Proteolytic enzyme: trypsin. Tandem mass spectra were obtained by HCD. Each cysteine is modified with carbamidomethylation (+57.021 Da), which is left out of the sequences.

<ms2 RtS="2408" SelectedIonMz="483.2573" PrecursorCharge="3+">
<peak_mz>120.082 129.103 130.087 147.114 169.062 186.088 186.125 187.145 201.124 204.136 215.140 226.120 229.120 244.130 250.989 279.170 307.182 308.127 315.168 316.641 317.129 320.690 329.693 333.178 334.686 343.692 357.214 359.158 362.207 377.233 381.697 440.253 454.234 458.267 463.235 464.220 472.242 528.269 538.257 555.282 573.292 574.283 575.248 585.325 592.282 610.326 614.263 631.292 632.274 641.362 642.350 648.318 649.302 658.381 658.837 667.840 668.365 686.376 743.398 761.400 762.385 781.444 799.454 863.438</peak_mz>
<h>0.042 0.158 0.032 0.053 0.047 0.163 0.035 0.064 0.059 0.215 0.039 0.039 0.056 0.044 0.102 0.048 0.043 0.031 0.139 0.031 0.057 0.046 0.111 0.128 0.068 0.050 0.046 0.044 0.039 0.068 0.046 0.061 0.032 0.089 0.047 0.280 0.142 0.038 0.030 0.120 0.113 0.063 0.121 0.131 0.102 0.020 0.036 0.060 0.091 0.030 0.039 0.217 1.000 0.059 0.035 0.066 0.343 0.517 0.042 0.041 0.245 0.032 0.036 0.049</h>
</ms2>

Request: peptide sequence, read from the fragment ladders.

The precursor at m/z 483.2573, charge 3+, has a neutral mass of 1446.750 Da.

Start at 19.018 (water plus a proton) and follow the y series from the C-terminus:
y1 147.114: +128.096 = K
y2 204.136: +57.022 = G
y3 333.178: +129.042 = a gap consistent with E
y4 464.220: +131.042 = M
y5 592.282: +128.062 = Q
y6 649.302: +57.020 = G
y7 762.385: +113.083 = L/I
y8 863.438: +101.053 = T
From the last y ion to the intact peptide (MH+): 584.32 = an unassigned stretch

Series: b; read from: N-terminus; start: a proton (1.007):
b2 229.120: +228.113 = a gap that could be D + L/I, or E + V, or M + P
b3 357.214: +128.094 = K
b4 472.242: +115.028 = D
b5 585.325: +113.083 = L/I
b6 686.376: +101.051 = T
b7 799.454: +113.078 = L/I

What the steps support is [228.113 Da]KDLTLGQM[129.042 Da]GK; they leave the rest open. Mass does not tell L from I, so L stands for either.

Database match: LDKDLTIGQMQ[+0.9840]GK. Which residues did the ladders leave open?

The gap of 228.113 is LD, calculated 228.111.
The gap of 129.042 is Q[+0.9840], calculated 129.043.
Calculated mass 1446.739 Da; observed 1446.750 Da.

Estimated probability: 98%
Peak labels: 129.103: y1-H2O+, 130.087: y1-NH3+, 147.114: y1+, 186.088: internal GQ, 186.125: y2-H2O+, 187.145: internal LT-CO, 201.124: a2+, 204.136: y2+, 215.140: internal LT, 229.120: b2+, 244.130: internal DK, 315.168: y3-H2O+, 316.641: y6-NH3++, 317.129: internal GQM, 333.178: y3+, 334.686: b6-H2O++, 343.692: b6++, 357.214: b3+, 359.158: internal DKD, 381.697: y7++, 454.234: b4-H2O+, 458.267: internal KDLT, 464.220: y4+, 472.242: b4+, 575.248: y5-NH3+, 585.325: b5+, 592.282: y5+, 610.326: y11++, 632.274: y6-NH3+, 649.302: y6+, 658.381: a6+, 658.837: y12-H2O++, 667.840: y12++, 668.365: b6-H2O+, 686.376: b6+, 762.385: y7+, 781.444: b7-H2O+, 799.454: b7+, 863.438: y8+